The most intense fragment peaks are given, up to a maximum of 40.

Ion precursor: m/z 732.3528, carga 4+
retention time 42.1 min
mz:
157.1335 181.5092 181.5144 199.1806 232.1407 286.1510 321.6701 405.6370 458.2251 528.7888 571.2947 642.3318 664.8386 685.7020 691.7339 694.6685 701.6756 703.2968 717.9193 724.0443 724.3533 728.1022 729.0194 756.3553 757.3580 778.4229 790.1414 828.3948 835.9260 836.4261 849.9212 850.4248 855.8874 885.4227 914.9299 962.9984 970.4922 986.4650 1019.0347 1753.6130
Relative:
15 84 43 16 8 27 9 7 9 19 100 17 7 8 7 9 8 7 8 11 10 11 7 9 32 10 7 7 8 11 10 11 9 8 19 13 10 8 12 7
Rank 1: IIDDDMTEPDVHFSIVLTGADAPNGAGR
ID confidence: probable
PTMs: none
Formula: C125H196N34O45S
Calculated monoisotopic mass: 2925.3815 Da
Precursor mass error: +0.2 ppm
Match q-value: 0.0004
From protein: Calx-beta domain-containing protein (CHLRE_11g479600v5, A0A2K3D8M1)
Protein positions: 368-395
Measured neutral mass: 2925.382 Da
Peak annotations: [(199.1806, "a2"), (232.1407, "y2"), (286.1510, "y6²⁺"), (321.6701, "y7²⁺"), (571.2947, "y6"), (642.3318, "y7"), (703.2968, "b6"), (728.1022, "precursor-NH3⁴⁺"), (757.3580, "y8"), (828.3948, "y9"), (855.8874, "b15-H2O²⁺"), (885.4227, "y10"), (986.4650, "y11")]

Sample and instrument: This one is from Chlamydomonas reinhardtii. The peptides result from digestion with trypsin. MS instrument: Orbitrap Eclipse.